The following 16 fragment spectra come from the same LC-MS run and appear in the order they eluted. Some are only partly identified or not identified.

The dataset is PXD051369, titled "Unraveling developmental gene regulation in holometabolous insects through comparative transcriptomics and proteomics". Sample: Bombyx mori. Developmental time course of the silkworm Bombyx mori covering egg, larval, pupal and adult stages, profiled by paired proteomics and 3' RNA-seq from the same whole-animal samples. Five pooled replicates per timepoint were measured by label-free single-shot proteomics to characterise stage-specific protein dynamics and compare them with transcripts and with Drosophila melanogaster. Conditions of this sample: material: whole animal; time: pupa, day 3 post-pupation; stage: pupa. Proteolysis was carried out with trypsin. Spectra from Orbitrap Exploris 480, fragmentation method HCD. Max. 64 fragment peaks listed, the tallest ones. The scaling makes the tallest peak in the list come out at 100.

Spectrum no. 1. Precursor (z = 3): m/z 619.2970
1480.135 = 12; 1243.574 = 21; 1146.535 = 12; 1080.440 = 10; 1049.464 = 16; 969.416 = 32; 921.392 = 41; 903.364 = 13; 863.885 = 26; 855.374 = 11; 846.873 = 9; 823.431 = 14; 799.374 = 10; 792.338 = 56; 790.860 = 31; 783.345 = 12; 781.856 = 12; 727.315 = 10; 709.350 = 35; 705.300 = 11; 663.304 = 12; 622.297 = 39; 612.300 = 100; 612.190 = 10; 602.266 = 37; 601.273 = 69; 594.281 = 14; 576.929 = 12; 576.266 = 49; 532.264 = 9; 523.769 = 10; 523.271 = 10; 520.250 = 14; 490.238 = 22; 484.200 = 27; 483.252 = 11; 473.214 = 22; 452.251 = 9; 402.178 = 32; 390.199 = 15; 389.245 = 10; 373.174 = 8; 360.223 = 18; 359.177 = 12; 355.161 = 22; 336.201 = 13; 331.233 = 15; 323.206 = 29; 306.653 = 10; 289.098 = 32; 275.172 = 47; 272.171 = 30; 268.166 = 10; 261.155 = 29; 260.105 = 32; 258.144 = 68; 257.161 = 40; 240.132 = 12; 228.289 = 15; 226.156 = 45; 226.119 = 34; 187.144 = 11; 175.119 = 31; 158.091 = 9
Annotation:
- y2, 275.17
- y3, 390.20
- y5, 576.27
- y6, 705.30
- y7, 792.34
- y8, 921.39
- y9, 1049.46
- y10, 1146.54
- y11, 1243.57
- y11++, 622.30
- y15++, 863.89
- b2, 226.16
- b4, 483.25
- b5, 612.30
- b5++, 306.65
- b6, 709.35
- b9++, 532.26
- b14++, 790.86
- y2-H2O, 257.16
- y2-NH3, 258.14
- y3-NH3, 373.17
- y8-H2O, 903.36
- y15-NH3++, 855.37
- b3-H2O, 336.20
- b5-H2O, 594.28
- b9-H2O++, 523.27
- b9-NH3++, 523.77
- b14-H2O++, 781.86
- internal-PQ, 226.12
- internal-PPK, 323.21
- internal-PQE, 355.16
- internal-EPPK, 452.25
Call: KPQEEPPKESEGEDQK via the M+1 peak [99%]
Modified residues: none
Explained intensity: 58%
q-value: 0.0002

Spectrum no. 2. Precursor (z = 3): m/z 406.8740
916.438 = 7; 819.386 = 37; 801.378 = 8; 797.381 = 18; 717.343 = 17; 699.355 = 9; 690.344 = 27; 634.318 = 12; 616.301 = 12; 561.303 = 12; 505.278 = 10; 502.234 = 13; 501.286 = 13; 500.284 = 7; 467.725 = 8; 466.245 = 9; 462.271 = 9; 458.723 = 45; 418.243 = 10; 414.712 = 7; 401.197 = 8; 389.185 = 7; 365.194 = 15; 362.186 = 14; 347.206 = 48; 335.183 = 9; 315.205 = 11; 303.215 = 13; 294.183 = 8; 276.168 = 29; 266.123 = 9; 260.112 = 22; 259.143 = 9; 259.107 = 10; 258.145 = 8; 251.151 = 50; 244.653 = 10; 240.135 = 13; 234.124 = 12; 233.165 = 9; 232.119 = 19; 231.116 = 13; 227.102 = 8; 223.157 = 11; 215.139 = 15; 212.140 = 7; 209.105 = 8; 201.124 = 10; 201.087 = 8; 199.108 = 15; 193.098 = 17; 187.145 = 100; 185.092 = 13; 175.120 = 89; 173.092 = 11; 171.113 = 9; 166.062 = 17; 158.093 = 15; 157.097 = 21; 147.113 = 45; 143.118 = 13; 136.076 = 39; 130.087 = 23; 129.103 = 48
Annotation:
- y1, 175.12
- y2, 303.22
- y4, 561.30
- y5, 690.34
- y6, 819.39
- y7, 916.44
- y7++, 458.72
- y8++, 502.23
- b2, 215.14
- y1-NH3, 158.09
- y6-H2O, 801.38
- a2, 187.15
Call: TLSPEEEEKR via the M+1 peak [99%]
Modified residues: none
Explained intensity: 32%
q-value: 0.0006

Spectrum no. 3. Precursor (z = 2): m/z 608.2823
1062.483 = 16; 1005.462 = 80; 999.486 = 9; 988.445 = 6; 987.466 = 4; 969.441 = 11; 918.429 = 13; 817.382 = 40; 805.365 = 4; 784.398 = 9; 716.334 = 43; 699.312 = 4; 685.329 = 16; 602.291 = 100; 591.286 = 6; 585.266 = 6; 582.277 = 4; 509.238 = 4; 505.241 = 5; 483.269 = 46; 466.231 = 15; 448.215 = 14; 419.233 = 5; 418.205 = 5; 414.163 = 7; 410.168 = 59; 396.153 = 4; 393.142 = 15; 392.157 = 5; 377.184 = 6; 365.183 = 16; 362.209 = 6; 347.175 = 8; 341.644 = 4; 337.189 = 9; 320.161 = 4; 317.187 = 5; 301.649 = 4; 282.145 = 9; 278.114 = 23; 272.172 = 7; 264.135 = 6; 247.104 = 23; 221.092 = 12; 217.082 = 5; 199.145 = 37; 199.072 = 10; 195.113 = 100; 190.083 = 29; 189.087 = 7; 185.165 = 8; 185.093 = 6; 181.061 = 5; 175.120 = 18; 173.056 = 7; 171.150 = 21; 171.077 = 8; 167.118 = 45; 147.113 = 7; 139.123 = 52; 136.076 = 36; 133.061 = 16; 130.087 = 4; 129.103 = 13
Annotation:
- y1, 175.12
- y2, 272.17
- y4, 483.27
- y6, 685.33
- y7, 784.40
- y10, 999.49
- b2, 217.08
- b2-H2O, 199.07
- b5-H2O, 414.16
- a2, 189.09
Call: (ac)-SSGGTVSDPNPR [35%] / something unlisted [65%]

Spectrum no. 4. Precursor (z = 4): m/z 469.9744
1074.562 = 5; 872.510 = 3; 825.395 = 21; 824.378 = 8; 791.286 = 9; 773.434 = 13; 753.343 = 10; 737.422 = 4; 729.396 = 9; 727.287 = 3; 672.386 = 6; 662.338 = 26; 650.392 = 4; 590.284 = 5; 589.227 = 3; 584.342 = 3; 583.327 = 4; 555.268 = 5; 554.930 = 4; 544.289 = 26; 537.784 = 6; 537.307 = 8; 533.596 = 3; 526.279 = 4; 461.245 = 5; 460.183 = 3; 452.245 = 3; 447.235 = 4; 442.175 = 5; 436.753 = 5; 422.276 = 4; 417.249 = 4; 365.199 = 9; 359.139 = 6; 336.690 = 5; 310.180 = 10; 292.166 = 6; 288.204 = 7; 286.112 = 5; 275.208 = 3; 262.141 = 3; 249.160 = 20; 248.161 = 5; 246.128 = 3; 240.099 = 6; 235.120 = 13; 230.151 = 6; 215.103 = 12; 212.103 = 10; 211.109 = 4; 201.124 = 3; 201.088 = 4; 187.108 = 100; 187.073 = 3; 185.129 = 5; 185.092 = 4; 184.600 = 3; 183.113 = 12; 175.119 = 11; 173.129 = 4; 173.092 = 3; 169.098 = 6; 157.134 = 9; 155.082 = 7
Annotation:
- y2, 310.18
- y3, 447.24
- y4, 544.29
- y5, 672.39
- y6, 773.43
- y7, 872.51
- y7++, 436.75
- y9, 1074.56
- y9++, 537.78
- y15+++, 554.93
- b2, 215.10
- y2-H2O, 292.17
- y4-H2O, 526.28
- a2, 187.11
- internal-PGG, 212.10
- internal-PGGM(ox), 359.14
- internal-PGGM(ox)TE, 589.23
- y15+++ isotope, 555.27
Call: N(deam)VPGGM(ox)TESDVTKPHYK [90%]
Modified residues: deamidation on N1 and oxidation on M6
Explained intensity: 43%
From protein: Cysteine proteinase (A0A8R2C5E0)

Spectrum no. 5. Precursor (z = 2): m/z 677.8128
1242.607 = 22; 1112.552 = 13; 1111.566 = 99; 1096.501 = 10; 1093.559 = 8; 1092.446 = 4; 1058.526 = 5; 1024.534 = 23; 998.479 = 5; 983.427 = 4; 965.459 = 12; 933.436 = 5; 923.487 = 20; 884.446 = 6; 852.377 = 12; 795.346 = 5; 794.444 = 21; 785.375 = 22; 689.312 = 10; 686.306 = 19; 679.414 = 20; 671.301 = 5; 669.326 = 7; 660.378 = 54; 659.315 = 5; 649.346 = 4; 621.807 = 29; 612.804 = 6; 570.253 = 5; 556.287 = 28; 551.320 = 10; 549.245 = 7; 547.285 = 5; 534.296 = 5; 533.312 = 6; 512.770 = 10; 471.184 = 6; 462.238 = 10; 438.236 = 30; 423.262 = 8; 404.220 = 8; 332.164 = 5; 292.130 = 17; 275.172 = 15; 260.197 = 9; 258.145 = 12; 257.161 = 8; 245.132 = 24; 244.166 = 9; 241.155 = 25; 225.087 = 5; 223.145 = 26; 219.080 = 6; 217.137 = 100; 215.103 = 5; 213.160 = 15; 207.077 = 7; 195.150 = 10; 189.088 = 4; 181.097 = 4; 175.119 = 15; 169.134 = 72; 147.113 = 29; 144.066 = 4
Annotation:
- y1, 175.12
- y4, 549.25
- y5, 686.31
- y6, 785.38
- y7, 884.45
- y8, 998.48
- b4, 471.18
- b5, 570.25
- b6, 669.33
- b2-H2O, 225.09
- a1, 144.07
- a2, 215.10
Call: (ac)-EANNVVHC(cam)VDR [35%] / something unlisted [65%]

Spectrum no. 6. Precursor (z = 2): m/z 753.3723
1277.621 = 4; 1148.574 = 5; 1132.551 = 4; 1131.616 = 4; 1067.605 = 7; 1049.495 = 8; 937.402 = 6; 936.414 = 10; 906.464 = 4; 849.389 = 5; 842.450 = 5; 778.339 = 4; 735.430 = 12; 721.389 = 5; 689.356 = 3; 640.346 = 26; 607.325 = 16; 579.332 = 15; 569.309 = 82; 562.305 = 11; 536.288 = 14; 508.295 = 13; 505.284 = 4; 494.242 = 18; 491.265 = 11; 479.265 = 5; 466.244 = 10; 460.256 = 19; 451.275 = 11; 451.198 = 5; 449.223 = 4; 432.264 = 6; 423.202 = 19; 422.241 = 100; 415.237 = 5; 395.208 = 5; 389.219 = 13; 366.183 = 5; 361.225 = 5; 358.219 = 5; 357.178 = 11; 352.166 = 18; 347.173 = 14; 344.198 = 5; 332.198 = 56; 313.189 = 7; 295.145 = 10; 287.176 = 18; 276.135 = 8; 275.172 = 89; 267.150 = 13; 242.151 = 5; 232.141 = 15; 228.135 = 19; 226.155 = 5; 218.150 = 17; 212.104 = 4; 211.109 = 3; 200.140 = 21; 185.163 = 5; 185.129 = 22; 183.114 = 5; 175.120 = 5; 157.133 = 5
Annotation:
- y6, 778.34
- y7, 849.39
- y8, 936.41
- y9, 1049.50
- y10, 1148.57
- y11, 1277.62
- b2, 228.14
- b3, 357.18
- b2-NH3, 211.11
- a2, 200.14
Call: NLEVLSANC(cam)DEIK via the M+1 peak [85%] / something unlisted [15%]
Modified residues: carbamidomethylation on C9
Explained intensity: 10%
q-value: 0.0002

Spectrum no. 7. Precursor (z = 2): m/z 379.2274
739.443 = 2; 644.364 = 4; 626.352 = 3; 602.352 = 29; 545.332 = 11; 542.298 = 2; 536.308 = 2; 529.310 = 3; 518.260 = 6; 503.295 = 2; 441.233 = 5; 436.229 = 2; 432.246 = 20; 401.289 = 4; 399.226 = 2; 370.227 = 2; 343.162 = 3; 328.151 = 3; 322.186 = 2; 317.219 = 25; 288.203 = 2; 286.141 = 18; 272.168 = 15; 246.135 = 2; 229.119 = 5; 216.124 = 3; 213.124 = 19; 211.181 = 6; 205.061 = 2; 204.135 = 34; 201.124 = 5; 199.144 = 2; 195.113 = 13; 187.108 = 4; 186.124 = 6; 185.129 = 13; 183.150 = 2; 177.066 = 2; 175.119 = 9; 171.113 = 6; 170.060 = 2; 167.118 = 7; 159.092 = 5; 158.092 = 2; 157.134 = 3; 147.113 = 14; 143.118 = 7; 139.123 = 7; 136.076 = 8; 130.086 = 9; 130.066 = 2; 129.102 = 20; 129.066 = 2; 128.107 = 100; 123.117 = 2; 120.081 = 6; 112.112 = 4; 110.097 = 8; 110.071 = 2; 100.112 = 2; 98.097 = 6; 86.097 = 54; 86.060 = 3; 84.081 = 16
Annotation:
- y1, 147.11
- y2, 204.14
- y3, 317.22
- y4, 432.25
- y5, 545.33
- y6, 602.35
- b2, 213.12
- b4, 441.23
- y1-H2O, 129.10
- y1-NH3, 130.09
- y2-H2O, 186.12
- y2-NH3, 187.11
- b2-H2O, 195.11
- b5-H2O, 536.31
- a1, 128.11
- a2, 185.13
- internal-GI-CO, 143.12
- internal-GI, 171.11
- internal-ID-CO, 201.12
- internal-ID, 229.12
- internal-GID, 286.14
- internal-GIDL, 399.23
- immonium K-NH3, 84.08
- immonium L/I, 86.10
Call: (ac)-LGIDLGK [80%] / something unlisted [20%]

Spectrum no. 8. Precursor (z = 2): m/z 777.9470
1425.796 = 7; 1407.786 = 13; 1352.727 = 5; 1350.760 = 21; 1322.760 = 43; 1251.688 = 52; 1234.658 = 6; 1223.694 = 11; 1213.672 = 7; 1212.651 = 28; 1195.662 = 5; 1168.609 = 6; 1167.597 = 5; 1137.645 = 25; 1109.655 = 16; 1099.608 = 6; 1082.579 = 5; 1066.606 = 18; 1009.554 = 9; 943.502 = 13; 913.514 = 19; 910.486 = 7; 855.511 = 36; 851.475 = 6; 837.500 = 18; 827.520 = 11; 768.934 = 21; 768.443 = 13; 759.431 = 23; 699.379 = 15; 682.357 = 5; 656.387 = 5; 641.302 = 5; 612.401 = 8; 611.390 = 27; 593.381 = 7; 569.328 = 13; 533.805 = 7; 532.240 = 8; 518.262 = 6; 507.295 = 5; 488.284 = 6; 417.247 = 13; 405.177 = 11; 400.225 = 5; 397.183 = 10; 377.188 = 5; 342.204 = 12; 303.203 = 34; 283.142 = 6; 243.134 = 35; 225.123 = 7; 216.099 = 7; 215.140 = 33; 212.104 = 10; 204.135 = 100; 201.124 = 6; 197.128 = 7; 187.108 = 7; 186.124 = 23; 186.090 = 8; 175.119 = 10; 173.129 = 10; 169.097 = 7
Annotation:
- y2, 204.14
- y3, 303.20
- y4, 417.25
- y5, 488.28
- y7, 699.38
- y9, 943.50
- y10, 1099.61
- y12++, 656.39
- b2, 243.13
- b3, 342.20
- b5, 611.39
- b7, 855.51
- b9, 1066.61
- b9++, 533.81
- b10, 1137.65
- b10++, 569.33
- b11, 1251.69
- b12, 1350.76
- b13, 1407.79
- y2-H2O, 186.12
- y2-NH3, 187.11
- y4-NH3, 400.23
- y7-NH3, 682.36
- y10-NH3, 1082.58
- y11-NH3, 1195.66
- b2-H2O, 225.12
- b5-H2O, 593.38
- b7-H2O, 837.50
- b11-NH3, 1234.66
- a2, 215.14
- a7, 827.52
- a10, 1109.66
- a11, 1223.69
- a12, 1322.76
- precursor-H2O++, 768.44
- precursor-NH3++, 768.93
- internal-NA, 186.09
- internal-PN, 212.10
- internal-PNA, 283.14
- internal-PNAN, 397.18
- internal-PFPNAN, 641.30
Call: ELVLRPFPNANVGK via the M+1 peak [99%]
Modified residues: none
Explained intensity: 77%
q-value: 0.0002

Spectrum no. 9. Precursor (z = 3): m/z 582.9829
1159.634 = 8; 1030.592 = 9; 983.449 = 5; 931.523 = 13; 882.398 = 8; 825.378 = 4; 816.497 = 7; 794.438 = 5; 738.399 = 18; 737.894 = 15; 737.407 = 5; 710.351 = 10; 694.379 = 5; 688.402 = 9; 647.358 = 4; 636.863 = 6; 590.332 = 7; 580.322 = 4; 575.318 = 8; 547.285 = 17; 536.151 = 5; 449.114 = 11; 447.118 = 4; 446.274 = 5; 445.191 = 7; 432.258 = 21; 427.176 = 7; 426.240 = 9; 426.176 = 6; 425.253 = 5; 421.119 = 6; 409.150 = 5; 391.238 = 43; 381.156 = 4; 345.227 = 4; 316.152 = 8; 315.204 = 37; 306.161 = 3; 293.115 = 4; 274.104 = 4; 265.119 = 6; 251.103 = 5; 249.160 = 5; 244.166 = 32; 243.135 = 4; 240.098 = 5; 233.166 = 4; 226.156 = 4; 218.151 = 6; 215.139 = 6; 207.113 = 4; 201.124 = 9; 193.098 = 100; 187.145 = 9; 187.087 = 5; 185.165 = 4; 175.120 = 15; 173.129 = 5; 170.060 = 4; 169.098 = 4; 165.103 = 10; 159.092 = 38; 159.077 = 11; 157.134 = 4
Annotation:
- y1, 175.12
- y4, 446.27
- y5, 575.32
- y6, 688.40
- y7, 816.50
- y8, 931.52
- y9, 1030.59
- y10, 1159.63
- y10++, 580.32
- y11++, 636.86
- y12++, 694.38
- y13++, 737.89
- y14++, 794.44
- b2, 159.08
- a3, 244.17
- internal-ISD, 316.15
- internal-SDIE, 445.19
- y13++ isotope, 738.40
Call: SAISDIEVDKLELTGR via the M+1 peak [98%]
Modified residues: none
Explained intensity: 28%
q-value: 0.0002
From protein: Valine--tRNA ligase (A0A8R1WFH8)

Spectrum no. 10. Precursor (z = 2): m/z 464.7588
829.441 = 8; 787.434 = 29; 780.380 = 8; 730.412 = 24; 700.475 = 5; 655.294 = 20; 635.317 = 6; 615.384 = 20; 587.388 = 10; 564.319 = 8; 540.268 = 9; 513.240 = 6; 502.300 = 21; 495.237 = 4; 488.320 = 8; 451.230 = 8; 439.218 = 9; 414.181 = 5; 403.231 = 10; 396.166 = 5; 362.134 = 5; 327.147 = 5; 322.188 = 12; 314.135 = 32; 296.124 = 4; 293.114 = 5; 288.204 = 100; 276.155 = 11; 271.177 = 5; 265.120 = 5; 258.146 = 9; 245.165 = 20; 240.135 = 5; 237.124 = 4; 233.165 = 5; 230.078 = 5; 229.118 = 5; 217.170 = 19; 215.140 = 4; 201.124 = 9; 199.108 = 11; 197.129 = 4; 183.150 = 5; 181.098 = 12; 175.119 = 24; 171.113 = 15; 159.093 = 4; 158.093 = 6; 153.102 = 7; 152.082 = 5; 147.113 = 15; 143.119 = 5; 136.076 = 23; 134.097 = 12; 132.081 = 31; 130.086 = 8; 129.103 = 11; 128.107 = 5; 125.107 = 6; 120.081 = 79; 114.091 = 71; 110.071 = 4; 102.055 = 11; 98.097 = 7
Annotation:
- y1, 175.12
- y2, 288.20
- y3, 403.23
- y4, 502.30
- y5, 615.38
- y6, 730.41
- y7, 787.43
- b2, 199.11
- b3, 314.14
- y1-NH3, 158.09
- y2-NH3, 271.18
- b2-H2O, 181.10
- b3-H2O, 296.12
- a1, 114.09
- a2, 171.11
- internal-DI-CO, 201.12
- internal-DI, 229.12
Call: (ac)-VGDIVDIR [85%] / something unlisted [15%]
Modified residues: acetylation on the N-terminus
Explained intensity: 46%
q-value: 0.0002
From protein: Large ribosomal subunit protein eL21 (RpL21, Q5UAR8)

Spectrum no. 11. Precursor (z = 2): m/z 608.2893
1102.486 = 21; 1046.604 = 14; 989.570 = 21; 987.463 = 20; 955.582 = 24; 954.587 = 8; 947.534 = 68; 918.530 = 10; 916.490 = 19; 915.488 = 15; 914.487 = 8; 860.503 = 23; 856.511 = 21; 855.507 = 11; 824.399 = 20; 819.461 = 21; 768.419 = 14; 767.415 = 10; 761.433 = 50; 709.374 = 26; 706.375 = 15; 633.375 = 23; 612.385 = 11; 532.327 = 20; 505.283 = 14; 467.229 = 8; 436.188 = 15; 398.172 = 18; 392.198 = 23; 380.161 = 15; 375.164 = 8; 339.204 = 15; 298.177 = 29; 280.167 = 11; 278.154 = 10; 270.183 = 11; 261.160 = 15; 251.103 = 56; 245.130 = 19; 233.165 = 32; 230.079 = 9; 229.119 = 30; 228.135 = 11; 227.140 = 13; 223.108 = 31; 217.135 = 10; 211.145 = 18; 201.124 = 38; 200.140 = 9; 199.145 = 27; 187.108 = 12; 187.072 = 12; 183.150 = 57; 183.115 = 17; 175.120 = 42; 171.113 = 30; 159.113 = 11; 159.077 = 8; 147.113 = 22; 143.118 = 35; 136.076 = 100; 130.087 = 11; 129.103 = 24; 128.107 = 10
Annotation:
- y1, 147.11
- y2, 278.15
- y3, 392.20
- y4, 505.28
- y6, 709.37
- y8, 987.46
- y9, 1102.49
- b2, 229.12
- y1-H2O, 129.10
- y1-NH3, 130.09
- a2, 201.12
- immonium Y, 136.08
Call: IDYDGFLNMK [99%]
Modified residues: none
Explained intensity: 25%
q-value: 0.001
From protein: ER membrane protein complex subunit 10 (A0A8R2AN93)

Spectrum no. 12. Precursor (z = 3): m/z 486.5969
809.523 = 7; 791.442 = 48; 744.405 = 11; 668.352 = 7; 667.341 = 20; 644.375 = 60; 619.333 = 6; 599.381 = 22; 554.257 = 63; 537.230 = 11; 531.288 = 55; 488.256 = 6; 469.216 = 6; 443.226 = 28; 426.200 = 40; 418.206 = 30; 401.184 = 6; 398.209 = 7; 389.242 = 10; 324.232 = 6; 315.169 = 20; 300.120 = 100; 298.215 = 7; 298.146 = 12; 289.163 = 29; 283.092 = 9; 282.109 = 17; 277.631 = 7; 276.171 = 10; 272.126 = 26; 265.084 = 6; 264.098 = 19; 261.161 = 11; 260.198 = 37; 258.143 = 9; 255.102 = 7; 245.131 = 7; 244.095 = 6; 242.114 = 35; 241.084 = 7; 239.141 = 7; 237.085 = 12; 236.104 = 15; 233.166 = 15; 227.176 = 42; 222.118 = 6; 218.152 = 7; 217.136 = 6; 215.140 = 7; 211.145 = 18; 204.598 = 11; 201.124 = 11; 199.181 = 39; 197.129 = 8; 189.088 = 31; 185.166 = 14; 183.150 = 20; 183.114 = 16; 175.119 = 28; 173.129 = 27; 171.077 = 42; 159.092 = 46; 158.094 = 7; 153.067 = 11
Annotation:
- y1, 175.12
- y2, 289.16
- y3, 418.21
- y4, 531.29
- y5, 644.38
- y6, 791.44
- b2, 183.11
- b4, 426.20
- b5, 554.26
- b6, 667.34
- y1-NH3, 158.09
- b5-NH3, 537.23
Call: (+26)-VGDQQLFLIENR [85%] / something unlisted [15%]
Modified residues: an acetaldehyde adduct on the N-terminus
Explained intensity: 32%
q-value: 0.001

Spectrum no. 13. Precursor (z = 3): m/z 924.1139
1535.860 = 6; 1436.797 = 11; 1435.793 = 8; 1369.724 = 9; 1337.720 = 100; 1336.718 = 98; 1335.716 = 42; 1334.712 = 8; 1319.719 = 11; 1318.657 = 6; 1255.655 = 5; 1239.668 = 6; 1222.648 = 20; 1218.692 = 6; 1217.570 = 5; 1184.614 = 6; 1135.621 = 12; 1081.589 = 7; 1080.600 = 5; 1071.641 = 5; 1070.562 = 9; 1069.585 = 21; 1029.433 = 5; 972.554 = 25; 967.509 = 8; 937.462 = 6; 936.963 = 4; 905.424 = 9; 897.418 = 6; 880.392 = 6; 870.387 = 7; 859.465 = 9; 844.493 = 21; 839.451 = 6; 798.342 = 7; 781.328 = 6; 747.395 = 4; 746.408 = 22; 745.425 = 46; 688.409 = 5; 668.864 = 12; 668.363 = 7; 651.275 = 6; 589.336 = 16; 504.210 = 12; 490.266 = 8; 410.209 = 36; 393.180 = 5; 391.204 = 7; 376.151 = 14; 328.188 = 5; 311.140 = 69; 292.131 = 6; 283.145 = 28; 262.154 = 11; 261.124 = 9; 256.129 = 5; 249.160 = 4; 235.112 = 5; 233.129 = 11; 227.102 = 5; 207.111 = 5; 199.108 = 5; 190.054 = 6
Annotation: no ion series assigned
Call: no confident match

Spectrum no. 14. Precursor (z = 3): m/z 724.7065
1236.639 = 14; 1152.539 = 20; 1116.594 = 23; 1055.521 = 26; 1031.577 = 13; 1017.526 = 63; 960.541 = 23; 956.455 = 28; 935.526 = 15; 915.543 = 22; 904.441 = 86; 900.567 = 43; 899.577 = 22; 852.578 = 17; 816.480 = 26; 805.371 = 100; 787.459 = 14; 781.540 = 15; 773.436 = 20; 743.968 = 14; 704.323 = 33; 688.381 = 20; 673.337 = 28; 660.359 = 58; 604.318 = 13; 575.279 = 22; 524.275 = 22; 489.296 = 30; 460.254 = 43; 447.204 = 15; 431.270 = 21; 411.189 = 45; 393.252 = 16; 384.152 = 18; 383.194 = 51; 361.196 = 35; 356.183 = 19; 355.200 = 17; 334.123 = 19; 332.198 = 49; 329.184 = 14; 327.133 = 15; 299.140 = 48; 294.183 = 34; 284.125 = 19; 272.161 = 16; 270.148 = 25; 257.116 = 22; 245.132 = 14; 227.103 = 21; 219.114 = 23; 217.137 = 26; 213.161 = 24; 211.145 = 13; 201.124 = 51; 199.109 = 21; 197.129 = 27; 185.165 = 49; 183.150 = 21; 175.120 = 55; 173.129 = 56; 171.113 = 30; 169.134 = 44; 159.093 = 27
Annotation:
- y1, 175.12
- y4, 460.25
- y5, 575.28
- y6, 704.32
- y7, 805.37
- y8, 904.44
- y9, 1017.53
- y10, 1116.59
- b2, 201.12
- b3, 329.18
- b6, 673.34
- b9, 956.46
- b10, 1055.52
- a2, 173.13
- internal-PEG, 284.13
- internal-PEGV, 383.19
Call: SLQC(cam)LAPEGVVLVTEDVGER via the M+1 peak [99%]
Modified residues: carbamidomethylation on C4
Explained intensity: 37%
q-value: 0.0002
From protein: Enoyl reductase (ER) domain-containing protein (A0A8R2QTI0)

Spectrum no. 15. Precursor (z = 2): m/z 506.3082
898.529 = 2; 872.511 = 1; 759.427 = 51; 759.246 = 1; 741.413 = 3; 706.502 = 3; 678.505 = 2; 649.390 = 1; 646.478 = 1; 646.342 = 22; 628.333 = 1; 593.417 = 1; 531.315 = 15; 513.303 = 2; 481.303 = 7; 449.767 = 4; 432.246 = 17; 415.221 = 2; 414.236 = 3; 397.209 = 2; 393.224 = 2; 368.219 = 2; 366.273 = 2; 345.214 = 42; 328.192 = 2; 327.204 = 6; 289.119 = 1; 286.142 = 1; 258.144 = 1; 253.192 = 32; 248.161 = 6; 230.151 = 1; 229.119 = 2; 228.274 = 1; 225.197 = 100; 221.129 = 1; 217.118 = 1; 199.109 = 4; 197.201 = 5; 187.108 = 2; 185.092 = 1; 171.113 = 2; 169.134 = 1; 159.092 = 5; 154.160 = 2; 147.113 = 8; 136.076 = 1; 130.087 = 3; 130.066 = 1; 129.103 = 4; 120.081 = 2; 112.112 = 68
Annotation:
- y1, 147.11
- y2, 248.16
- y3, 345.21
- y4, 432.25
- y5, 531.32
- y6, 646.34
- y7, 759.43
- y8, 872.51
- b2, 253.19
- b3, 366.27
- b4, 481.30
- y1-H2O, 129.10
- y1-NH3, 130.09
- y2-H2O, 230.15
- y3-H2O, 327.20
- y4-H2O, 414.24
- y4-NH3, 415.22
- y5-H2O, 513.30
- y6-H2O, 628.33
- y7-H2O, 741.41
- b6-H2O, 649.39
- a1, 112.11
- a2, 225.20
- internal-PT-CO, 171.11
- internal-SP, 185.09
- internal-VS, 187.11
- internal-PT, 199.11
- internal-LD, 229.12
- internal-SPT, 286.14
Call: (+26)-LLLDVSPTK [85%] / something unlisted [15%]
Modified residues: an acetaldehyde adduct on the N-terminus
Explained intensity: 90%
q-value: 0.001

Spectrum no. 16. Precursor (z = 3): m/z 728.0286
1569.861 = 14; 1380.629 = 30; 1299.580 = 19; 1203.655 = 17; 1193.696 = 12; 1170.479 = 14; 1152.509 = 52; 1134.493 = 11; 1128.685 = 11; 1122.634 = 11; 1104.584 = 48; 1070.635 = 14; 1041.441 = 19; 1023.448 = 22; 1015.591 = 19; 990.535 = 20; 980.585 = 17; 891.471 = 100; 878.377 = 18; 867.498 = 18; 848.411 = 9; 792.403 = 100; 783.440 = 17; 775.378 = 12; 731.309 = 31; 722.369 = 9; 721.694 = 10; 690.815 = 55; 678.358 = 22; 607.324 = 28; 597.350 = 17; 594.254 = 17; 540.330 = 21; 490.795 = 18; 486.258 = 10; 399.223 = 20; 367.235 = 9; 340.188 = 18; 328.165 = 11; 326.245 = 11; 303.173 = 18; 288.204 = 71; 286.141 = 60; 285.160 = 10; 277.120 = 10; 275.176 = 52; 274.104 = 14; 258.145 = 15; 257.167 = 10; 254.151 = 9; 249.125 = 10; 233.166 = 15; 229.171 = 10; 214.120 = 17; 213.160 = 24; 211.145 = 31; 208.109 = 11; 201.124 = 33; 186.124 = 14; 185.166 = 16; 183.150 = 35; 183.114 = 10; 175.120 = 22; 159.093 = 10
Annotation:
- y1, 175.12
- y4, 594.25
- y5, 731.31
- y6, 878.38
- y7, 1041.44
- y8, 1170.48
- y10, 1380.63
- y10++, 690.82
- y13++, 848.41
- b2-H2O, 208.11
- b7-H2O, 783.44
- b10-H2O, 1122.63
- precursor-H2O+++, 721.69
Call: QPFLTTIPLEYFHQMC(cam)R via the M+1 peak [99%]
Modified residues: carbamidomethylation on C16
Explained intensity: 18%
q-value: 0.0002